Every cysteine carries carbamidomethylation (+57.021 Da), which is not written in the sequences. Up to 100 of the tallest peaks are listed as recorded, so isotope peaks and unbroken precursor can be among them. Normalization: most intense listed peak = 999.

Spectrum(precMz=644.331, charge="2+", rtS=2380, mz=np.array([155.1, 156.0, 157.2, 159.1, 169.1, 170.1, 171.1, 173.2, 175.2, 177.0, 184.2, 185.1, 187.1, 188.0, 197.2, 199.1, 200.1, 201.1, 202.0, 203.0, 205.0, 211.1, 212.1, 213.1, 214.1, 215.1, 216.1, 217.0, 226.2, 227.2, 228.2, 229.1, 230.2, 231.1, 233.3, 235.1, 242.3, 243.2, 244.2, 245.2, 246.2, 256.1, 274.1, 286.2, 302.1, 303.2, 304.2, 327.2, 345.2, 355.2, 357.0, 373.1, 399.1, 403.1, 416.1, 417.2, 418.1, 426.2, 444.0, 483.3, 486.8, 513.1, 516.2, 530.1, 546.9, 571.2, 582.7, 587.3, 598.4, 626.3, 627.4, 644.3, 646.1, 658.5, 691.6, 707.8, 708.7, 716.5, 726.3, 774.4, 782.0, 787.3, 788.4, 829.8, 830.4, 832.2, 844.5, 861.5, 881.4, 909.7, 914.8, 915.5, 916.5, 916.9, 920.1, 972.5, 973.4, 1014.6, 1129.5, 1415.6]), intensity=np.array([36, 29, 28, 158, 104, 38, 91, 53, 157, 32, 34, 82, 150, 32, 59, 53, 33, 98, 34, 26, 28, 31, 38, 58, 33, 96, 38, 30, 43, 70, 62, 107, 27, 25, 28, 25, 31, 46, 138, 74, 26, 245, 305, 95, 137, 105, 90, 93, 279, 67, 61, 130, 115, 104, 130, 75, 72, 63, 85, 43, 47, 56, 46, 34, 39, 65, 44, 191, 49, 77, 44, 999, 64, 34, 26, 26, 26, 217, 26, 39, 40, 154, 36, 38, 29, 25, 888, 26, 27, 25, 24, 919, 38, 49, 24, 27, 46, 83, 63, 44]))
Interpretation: ADSELQLVEQR
Estimated confidence: near certain, 99%
Not ruled out: none close
Formula: C53H90N16O21
Calculated monoisotopic mass: 1286.6466 Da
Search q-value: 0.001
From protein: Adenine phosphoribosyltransferase (APRT, P07741)
Protein positions: 2-12
Precursor neutral mass: 1286.647 Da
Order not fixed by the main ion series: A1-D2, Q6-E9
What each peak is: 175.2 [y1], 303.2 [y2], 1014.6 [y8], 187.1 [b2], 274.1 [b3], 403.1 [b4], 516.2 [b5], 286.2 [y2-NH3], 169.1 [b2-H2O], 256.1 [b3-H2O], 626.3 [b6-H2O], 159.1 [a2]

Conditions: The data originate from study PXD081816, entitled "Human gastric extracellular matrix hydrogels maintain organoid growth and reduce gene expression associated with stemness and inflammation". The specimen is from Homo sapiens. The proteins were cleaved with trypsin. MS/MS acquired on Orbitrap Eclipse. Fragment m/z values are accurate only to about 0.5.